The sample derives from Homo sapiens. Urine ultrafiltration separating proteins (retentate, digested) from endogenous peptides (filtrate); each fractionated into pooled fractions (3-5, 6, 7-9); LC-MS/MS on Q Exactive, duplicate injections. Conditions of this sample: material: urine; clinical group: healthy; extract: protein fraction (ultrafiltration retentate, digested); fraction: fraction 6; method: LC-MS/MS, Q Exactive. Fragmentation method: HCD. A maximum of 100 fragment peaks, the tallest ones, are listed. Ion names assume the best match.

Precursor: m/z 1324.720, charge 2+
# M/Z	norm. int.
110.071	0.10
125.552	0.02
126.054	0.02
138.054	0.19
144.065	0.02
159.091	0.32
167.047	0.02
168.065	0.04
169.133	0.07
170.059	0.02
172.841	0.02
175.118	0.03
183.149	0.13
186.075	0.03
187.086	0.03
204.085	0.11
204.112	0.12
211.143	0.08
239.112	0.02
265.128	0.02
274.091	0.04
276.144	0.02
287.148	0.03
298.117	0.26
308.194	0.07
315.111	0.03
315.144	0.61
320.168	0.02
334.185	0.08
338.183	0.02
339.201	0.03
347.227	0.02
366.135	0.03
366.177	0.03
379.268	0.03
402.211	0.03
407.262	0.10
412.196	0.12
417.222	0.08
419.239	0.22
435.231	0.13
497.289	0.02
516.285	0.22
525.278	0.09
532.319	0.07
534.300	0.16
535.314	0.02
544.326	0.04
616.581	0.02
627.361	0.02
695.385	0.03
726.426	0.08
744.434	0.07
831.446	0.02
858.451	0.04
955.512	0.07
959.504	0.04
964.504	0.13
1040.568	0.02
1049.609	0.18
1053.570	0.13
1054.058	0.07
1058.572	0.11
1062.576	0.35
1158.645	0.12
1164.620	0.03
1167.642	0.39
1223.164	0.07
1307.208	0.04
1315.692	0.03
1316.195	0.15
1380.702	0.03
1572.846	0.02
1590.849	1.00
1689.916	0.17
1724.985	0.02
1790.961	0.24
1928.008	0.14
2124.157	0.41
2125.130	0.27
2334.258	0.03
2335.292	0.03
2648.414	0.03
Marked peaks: 1590.849 (y13) | 315.144 (b2) | 2124.157 (y18) | 1167.642 (y20^2) | 1062.576 (y18^2) | 159.091 (immonium W) | 298.117 (b2-NH3) | 1790.961 (y15) | 419.239 (y3) | 1049.609 (y8) | 1689.916 (y14) | 534.300 (int(PVHTV)) | 1316.195 (precursor-NH3^2) | 1928.008 (y16) | 1053.570 (y18-H2O^2) | 964.504 (y16^2) | 435.231 (int(PVHT)) | 183.149 (int(PI-CO)) | 1158.645 (y20-H2O^2) | 412.196 (b3) | 1058.572 (b9) | 407.262 (int(PIPV)) | 110.071 (immonium H) | 525.278 (b4) | 334.185 (int(PVH)) | 211.143 (int(PI)) | 955.512 (y16-H2O^2) | 532.319 (y4) | 1223.164 (y21-NH3^2) | 308.194 (int(PIP)) | 1054.058 (y18-NH3^2) | 858.451 (b7) | 959.504 (b8) | 402.211 (y3-NH3) | 695.385 (y5) | 287.148 (a2) | 175.118 (y1) | 339.201 (int(QPI)) | 2334.258 (y20) | 1315.692 (precursor-H2O^2) | 1380.702 (y11) | 1164.620 (y9) | 2648.414 (precursor) | 1040.568 (b9-H2O) | 1572.846 (y13-H2O) | 320.168 (int(VHT-H2O)) | 239.112 (int(HT)) | 338.183 (int(VHT))
First choice: WQPIPVHTVPLSEDQLLYLPFR (confidence 99%)
Modifications: none | Calculated monoisotopic mass: 2647.4162 Da | Share of listed intensity explained: 78% | Species: Homo sapiens | Stretches of unproven order: W1-Q2, P5-V6, P10-L11, S12-E13, Q15-L17, P20-F21